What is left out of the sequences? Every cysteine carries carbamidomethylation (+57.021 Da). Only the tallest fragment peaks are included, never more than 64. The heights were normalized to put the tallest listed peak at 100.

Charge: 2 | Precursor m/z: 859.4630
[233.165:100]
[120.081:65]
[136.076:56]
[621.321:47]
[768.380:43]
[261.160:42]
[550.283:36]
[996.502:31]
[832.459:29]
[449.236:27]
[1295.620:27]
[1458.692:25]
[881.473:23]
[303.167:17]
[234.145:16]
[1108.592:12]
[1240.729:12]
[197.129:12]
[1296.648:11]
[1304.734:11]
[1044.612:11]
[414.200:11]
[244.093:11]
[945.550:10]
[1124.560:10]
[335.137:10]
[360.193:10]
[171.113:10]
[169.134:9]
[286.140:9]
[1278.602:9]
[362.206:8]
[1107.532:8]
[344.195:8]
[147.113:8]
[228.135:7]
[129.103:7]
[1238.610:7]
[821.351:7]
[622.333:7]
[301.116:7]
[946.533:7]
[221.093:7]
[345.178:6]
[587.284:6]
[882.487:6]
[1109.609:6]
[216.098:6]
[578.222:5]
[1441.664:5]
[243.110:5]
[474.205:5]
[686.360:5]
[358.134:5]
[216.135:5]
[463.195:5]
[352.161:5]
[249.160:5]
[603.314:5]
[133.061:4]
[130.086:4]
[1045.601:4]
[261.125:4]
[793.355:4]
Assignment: LGDQPVYLPTQM[Oxidation]LVK [0.99]
Chemical formula: C78H128N18O23S
Calculated mass: 1716.9120 Da
From protein: Tyrosine-protein kinase receptor UFO (AXL, P30530)
Position in protein: 637-651
Organism: Homo sapiens
Neutral mass: 1716.911 Da
Order not shown by the fragments: L1-G2, P5-Y7, P9-V14
Peaks accounted for:
136.076 Y immonium
832.459 y7
1240.729 y11-CH4SO
1304.734 y11
1044.612 y9-CH4SO
414.200 b4
945.550 y8
171.113 b2
286.140 b3
147.113 y1
129.103 y1-H2O
130.086 y1-NH3

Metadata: The sample was taken from Homo sapiens. Digestion protease: trypsin. Mass spectrometer: Orbitrap Fusion Lumos. Fragmentation method: HCD.